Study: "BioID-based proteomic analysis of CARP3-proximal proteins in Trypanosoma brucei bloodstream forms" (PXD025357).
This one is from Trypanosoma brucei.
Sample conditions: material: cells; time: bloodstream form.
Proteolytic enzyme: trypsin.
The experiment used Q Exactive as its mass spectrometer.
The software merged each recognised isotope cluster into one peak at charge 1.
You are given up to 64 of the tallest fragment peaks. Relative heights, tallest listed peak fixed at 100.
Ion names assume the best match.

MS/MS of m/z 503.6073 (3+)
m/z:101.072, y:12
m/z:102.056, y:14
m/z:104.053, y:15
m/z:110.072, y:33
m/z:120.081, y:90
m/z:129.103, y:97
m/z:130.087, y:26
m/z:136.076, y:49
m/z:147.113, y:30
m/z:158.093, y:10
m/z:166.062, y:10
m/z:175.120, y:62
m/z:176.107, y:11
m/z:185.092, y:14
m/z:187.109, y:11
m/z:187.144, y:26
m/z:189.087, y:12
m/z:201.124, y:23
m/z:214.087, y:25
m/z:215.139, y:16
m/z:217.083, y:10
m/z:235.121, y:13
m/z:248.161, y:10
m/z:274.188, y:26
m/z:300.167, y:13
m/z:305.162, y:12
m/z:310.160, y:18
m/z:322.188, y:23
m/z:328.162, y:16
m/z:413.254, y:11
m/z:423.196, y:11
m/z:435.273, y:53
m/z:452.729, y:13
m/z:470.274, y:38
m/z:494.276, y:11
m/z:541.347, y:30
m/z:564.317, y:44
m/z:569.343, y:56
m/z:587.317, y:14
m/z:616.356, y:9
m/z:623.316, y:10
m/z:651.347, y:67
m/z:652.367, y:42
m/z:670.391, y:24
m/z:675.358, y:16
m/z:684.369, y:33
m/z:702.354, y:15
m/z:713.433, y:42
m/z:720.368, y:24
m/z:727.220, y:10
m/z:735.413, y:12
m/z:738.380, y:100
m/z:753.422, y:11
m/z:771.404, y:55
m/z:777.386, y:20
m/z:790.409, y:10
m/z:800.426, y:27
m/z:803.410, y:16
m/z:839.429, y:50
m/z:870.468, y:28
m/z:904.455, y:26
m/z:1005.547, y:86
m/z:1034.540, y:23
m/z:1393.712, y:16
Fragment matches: 102.056 [immonium E], 120.081 [immonium F], 158.093 [y1-NH3], 175.120 [y1], 189.087 [int. TS], 201.124 [int. VT], 217.083 [int. SE], 305.162 [y2-NH3], 322.188 [y2], 413.254 [b5], 435.273 [y3], 470.274 [b6], 541.347 [a7], 564.317 [y4], 569.343 [b7], 651.347 [y5], 670.391 [b8], 720.368 [y6-H2O], 738.380 [y6], 753.422 [b9-H2O], 839.429 [y7]
Rank 1: KLGGGGVTTSSEIFR
How sure: secure
PTMs: none; Theoretical neutral mass: 1507.7995 Da; Precursor mass error: +0.4 ppm; Intensity explained: 43%; Neutral mass: 1507.800 Da; Order not shown by the fragments: K1-G5